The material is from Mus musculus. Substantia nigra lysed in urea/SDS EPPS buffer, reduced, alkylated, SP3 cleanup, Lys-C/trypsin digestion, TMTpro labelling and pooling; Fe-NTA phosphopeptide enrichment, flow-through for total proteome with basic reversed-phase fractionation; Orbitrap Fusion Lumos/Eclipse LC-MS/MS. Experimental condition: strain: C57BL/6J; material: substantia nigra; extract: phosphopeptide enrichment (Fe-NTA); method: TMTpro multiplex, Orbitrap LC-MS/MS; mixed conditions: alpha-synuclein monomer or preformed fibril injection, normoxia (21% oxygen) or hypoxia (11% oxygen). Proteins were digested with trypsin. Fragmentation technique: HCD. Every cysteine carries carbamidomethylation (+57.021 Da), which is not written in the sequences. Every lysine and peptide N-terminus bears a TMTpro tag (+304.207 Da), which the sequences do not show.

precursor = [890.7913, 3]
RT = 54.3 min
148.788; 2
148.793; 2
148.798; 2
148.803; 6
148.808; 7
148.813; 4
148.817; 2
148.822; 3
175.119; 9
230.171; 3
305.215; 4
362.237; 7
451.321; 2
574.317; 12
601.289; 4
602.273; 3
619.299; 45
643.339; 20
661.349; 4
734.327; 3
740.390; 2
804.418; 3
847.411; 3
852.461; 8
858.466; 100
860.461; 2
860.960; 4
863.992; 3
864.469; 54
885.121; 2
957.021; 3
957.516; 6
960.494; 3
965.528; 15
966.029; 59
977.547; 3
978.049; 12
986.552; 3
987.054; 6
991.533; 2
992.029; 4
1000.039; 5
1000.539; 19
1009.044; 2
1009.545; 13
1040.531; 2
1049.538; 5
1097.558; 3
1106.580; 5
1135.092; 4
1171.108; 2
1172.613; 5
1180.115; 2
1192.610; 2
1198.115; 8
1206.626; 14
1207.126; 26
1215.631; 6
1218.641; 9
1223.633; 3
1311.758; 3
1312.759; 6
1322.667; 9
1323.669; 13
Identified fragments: y1+ (175.119), y5+ (619.299), y6+ (734.327), y7+ (847.411), y8+ (960.494), y9+ (1097.558), y11+ (1322.667), y14++ (860.461), y16++ (965.528), b1+ (362.237), b3+ (574.317), y5-NH3+ (602.273), y16-NH3++ (957.021), y17-H3PO4++ (1000.039), b4-H3PO4+ (643.339), b5-H3PO4+ (740.390), b15-H3PO4++ (977.547), prec-NH3+++ (885.121), cleaved tag (305.215), y14++ M+1 (860.960), y16-NH3++ M+1 (957.516), y11+ M+1 (1323.669)
Peptide call: GPDS(ph)PLLQRPQHLIDQGQMR
Confidence: very high
Mods: phosphorylation on S4; Monoisotopic mass: 2669.3434 Da; Precursor error: +3.3 ppm; Backbone bonds with an ion: 11 of 19; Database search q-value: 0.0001; Protein's organism: Mus musculus